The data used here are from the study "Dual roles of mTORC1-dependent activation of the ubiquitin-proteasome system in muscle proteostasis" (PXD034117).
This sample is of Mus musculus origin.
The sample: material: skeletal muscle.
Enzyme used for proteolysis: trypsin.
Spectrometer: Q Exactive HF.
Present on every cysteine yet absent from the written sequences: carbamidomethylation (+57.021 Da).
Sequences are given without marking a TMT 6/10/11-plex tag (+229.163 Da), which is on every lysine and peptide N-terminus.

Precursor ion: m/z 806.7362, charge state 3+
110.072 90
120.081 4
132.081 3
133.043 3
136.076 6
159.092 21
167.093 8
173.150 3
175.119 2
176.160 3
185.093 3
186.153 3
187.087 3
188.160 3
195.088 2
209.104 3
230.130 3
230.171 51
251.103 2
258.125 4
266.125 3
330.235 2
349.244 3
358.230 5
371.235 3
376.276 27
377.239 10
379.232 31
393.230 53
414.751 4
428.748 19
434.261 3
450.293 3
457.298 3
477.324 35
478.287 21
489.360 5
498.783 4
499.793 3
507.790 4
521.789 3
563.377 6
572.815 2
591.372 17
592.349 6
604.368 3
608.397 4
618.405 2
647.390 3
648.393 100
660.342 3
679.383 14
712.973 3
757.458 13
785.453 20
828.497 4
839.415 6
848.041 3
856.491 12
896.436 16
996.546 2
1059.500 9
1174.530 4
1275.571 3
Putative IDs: {"FTIGHAWTTDYGCSDTK": "99%"}
Modified residues: only the fixed ones
Monoisotopic mass: 2417.1727 Da
Error: +5.8 ppm
Bonds covered: 16 of 16
Protein match: Prolyl endopeptidase (Prep, Q9QUR6)
Position in protein: 589-605
Protein's organism: Mus musculus
Measured neutral mass: 2417.187 Da
Assignments: 110.072 [H immonium]; 120.081 [F immonium]; 133.043 [C(cam) immonium]; 136.076 [Y immonium]; 159.092 [W immonium]; 167.093 [internal GH-CO]; 195.088 [internal GH]; 209.104 [internal HA]; 230.130 [internal AW-CO]; 230.171 [whole tag]; 258.125 [internal AW]; 266.125 [internal GHA]; 349.244 [a1]; 376.276 [y1]; 377.239 [b1]; 393.230 [b5²⁺]; 428.748 [b6²⁺]; 450.293 [a2]; 477.324 [y2]; 478.287 [b2]; 521.789 [b7²⁺]; 563.377 [a3]; 591.372 [b3]; 592.349 [y3]; 648.393 [b4]; 679.383 [y4]; 757.458 [a5]; 785.453 [b5]; 828.497 [a6]; 839.415 [y5]; 856.491 [b6]; 896.436 [y6]; 1059.500 [y7]; 1174.530 [y8]; 1275.571 [y9]